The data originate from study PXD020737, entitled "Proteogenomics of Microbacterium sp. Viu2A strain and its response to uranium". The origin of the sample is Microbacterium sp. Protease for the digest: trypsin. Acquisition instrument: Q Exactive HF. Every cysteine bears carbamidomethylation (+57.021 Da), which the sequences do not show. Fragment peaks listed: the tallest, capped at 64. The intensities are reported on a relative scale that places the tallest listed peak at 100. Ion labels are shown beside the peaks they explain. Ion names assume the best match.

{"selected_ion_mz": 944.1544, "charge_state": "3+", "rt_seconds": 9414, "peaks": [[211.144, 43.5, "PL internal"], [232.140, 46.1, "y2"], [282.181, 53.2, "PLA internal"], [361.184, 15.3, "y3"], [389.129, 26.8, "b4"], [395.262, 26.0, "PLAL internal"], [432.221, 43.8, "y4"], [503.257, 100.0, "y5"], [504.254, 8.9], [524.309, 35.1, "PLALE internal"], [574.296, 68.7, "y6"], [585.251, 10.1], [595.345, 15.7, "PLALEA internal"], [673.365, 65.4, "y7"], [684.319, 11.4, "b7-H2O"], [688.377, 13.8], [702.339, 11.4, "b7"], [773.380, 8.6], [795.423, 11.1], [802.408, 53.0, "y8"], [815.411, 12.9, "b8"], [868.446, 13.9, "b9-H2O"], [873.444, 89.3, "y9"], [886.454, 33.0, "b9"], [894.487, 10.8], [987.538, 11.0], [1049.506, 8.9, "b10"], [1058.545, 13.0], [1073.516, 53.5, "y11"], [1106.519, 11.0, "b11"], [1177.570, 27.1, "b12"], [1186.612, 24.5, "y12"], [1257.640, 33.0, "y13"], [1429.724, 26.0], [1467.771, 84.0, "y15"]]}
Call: DGTDVTLLAYGASVPLALEAAEVAAAEGR
Certainty: 0.99
Alternative assignments: none in contention
Modified residues: none
Calculated monoisotopic mass: 2829.4396 Da
Precursor error: +0.6 ppm
Share of listed intensity explained: 90%
Cleavages seen: 19 of 28
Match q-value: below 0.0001
Observed mass: 2829.441 Da
Stretches of unproven order: D1-D4, V5-L7, S13-V14, P15-L16, E19-A20, G28-R29